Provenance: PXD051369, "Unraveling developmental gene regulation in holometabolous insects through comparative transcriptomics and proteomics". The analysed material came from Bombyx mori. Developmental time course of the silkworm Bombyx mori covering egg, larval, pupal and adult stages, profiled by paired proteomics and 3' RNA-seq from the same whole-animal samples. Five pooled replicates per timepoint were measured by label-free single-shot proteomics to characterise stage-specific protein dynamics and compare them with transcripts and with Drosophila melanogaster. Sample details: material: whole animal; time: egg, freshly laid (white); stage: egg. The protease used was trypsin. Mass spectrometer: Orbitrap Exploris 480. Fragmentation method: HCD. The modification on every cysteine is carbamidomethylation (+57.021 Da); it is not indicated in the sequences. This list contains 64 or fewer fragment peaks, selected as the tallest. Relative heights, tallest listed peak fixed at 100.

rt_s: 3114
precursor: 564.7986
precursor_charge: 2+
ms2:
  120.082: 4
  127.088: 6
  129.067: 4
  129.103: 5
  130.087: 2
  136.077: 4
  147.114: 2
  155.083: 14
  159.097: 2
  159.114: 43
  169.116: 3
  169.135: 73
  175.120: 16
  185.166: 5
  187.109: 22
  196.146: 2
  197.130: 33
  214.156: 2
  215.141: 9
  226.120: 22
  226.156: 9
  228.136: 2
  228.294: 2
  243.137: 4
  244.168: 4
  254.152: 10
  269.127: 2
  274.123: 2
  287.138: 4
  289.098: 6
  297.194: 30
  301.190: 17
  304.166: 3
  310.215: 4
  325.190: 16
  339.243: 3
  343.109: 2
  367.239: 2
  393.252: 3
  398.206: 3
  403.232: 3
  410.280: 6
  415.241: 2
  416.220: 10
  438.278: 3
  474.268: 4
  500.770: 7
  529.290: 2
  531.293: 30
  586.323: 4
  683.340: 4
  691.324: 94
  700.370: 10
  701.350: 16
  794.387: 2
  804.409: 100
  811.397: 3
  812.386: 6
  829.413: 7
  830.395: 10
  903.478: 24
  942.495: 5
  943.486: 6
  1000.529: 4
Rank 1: AGPVICGAVER
Reliability: 99%
Chemical formula: C47H81N15O15S
Calculated mass: 1127.5757 Da
Backbone bonds with an ion: 9 of 10
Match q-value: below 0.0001
Protein match: Follicle cell protein 3C-1 (A0A8R1WIT2)
Order taken from the database: A1-G2
Fragment matches: y1+ (175.12), y2+ (304.17), y3+ (403.23), y4+ (474.27), y5+ (531.29), y6+ (691.32), y7+ (804.41), y8+ (903.48), y9+ (1000.53), y9++ (500.77), b2+ (129.07), b3+ (226.12), b4+ (325.19), b5+ (438.28), y2-NH3+ (287.14), a4+ (297.19), a5+ (410.28), internal GP-CO (127.09), internal GP (155.08), internal PV-CO (169.14), internal PV (197.13), internal GAV (228.14), internal GPV (254.15), internal IC (274.12), internal CGA (289.10), internal PVI (310.22), internal GPVI (367.24)